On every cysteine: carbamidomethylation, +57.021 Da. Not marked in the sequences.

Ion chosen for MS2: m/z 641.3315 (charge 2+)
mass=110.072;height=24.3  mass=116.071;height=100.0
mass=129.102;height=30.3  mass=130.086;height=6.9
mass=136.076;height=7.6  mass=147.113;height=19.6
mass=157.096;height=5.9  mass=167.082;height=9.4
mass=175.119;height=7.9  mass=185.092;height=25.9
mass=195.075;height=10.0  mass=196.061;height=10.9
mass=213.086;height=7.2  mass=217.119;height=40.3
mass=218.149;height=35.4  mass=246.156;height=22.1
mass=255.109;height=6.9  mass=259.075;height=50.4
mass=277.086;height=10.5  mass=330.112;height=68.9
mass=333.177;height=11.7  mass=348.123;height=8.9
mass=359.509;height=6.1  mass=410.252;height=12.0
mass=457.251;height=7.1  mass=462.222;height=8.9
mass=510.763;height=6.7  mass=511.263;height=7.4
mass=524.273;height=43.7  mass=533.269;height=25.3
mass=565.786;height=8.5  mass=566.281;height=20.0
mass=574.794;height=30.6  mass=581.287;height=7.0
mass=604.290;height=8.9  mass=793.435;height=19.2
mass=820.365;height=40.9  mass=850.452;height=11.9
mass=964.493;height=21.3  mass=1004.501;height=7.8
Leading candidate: GPVRPSAGAGNTTP
Confidence: 90%
Chemical formula: C53H88N18O19
Mass error: +0.9 ppm
Share of listed intensity explained: 37%
Bonds covered: 6 of 13
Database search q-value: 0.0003
Species: Myxococcus xanthus
Observed mass: 1280.648 Da
Stretches of unproven order: G1-R4, P5-A9
Peak annotations: y1 116.071 | y2 217.119 | b4 410.252 | b12-H2O²⁺ 524.273 | b12²⁺ 533.269 | b13-H2O²⁺ 574.794 | b9 793.435 | b10 850.452 | b11 964.493

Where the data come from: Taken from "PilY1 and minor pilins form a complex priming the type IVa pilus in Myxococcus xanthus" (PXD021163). The sample originates from Myxococcus xanthus DK 1622. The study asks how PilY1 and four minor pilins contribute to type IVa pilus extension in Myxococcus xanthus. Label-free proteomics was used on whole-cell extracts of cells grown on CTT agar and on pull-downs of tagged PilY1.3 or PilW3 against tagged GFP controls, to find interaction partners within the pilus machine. The sample: strain: DK1622 derivative. The protein sample was treated with trypsin for digestion. Which instrument? Q Exactive.